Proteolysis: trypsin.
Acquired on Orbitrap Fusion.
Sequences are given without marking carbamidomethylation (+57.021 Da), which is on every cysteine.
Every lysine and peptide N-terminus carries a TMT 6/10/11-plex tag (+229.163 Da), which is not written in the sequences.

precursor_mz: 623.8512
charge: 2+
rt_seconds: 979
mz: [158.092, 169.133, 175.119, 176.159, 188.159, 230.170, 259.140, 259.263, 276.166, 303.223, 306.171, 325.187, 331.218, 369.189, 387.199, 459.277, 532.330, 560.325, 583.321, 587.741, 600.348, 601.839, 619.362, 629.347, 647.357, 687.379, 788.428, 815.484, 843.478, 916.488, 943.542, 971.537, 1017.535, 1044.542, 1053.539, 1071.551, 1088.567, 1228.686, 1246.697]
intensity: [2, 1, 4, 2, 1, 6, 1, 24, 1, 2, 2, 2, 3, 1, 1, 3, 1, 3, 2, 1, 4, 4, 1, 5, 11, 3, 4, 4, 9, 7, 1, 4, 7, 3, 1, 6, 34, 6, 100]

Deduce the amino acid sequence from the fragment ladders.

Precursor (2+) at m/z 623.8512: neutral mass 1245.688 Da.

y series from the C-terminal end, starting value H2O + H+ (19.018):
y1 175.119: +156.101 = R
y2 276.166: +101.047 = T
y? 600.348: +324.182 = residues not identified by this step
y? 687.379: +87.031 = S
y? 788.428: +101.049 = T
y? 916.488: +128.060 = Q
Step from the final y ion to the whole peptide (MH+): 330.21 = T with the terminal +229.16

b ions read from the N-terminal end; the starting point is a proton (1.007):
b1 331.218: +330.211 = T with the terminal +229.16
b2 459.277: +128.059 = Q
b3 560.325: +101.048 = T
b4 647.357: +87.032 = S
b6 843.478: +196.121 = a gap, perhaps P + V
b7 971.537: +128.059 = Q
Subtract the last b ion from the whole peptide (MH+, less water): 257.15 = a gap, perhaps R + T

So far the sequence reads TQTS<gap 196.121>QTR, with masses in place of the unread parts.

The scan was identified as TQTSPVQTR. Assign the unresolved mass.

196.121 Da is PV, whose residues add up to 196.121.
The peptide's calculated mass is 1245.688 Da.

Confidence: near certain
Assigned peaks:
* 175.119 = y1
* 276.166 = y2
* 600.348 = y5
* 687.379 = y6
* 788.428 = y7
* 916.488 = y8
* 331.218 = b1
* 459.277 = b2
* 560.325 = b3
* 647.357 = b4
* 843.478 = b6
* 971.537 = b7
* 158.092 = y1-NH3
* 259.140 = y2-NH3
* 387.199 = y3-NH3
* 583.321 = y5-NH3
* 629.347 = b4-H2O
* 303.223 = a1
* 532.330 = a3
* 619.362 = a4
* 815.484 = a6
* 943.542 = a7
* 1246.697 = precursor
* 325.187 = int PVQ
* 230.170 = intact tag